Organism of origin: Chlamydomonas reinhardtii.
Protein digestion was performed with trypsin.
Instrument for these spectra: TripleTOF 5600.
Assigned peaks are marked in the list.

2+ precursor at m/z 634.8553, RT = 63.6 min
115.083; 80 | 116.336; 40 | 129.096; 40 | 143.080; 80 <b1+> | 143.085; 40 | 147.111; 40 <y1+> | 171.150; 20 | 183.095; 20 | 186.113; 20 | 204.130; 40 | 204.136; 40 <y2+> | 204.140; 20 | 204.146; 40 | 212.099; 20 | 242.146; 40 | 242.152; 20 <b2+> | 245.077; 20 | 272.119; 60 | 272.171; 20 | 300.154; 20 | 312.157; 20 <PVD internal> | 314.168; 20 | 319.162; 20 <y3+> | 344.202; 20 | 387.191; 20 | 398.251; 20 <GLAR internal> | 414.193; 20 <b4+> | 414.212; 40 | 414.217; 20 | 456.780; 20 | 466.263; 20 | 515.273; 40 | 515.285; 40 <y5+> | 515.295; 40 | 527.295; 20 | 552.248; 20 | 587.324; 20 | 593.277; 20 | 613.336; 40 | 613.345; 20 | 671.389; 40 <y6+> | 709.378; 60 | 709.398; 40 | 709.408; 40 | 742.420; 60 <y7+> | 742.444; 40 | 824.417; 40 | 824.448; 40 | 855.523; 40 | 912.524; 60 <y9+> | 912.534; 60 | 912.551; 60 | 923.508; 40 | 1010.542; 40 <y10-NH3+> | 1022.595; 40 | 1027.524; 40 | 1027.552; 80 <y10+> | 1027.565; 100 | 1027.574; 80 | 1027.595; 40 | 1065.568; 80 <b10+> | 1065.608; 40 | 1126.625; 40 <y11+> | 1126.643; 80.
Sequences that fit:
#1 [+43.0058]-VVDGLARPVDGK: 90%
PTMs: carbamylation on the N-terminus
Theoretical neutral mass: 1267.6884 Da
Precursor mass error: +6.0 ppm
Intensity explained: 28%
Cleavages seen: 10 of 11
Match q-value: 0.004
Protein match: ATP synthase subunit alpha, chloroplastic (atpA, P26526)
Position in protein: 108-119
Taxon: Chlamydomonas reinhardtii
Neutral mass: 1267.696 Da
Residues whose order the peaks leave open: P8-V9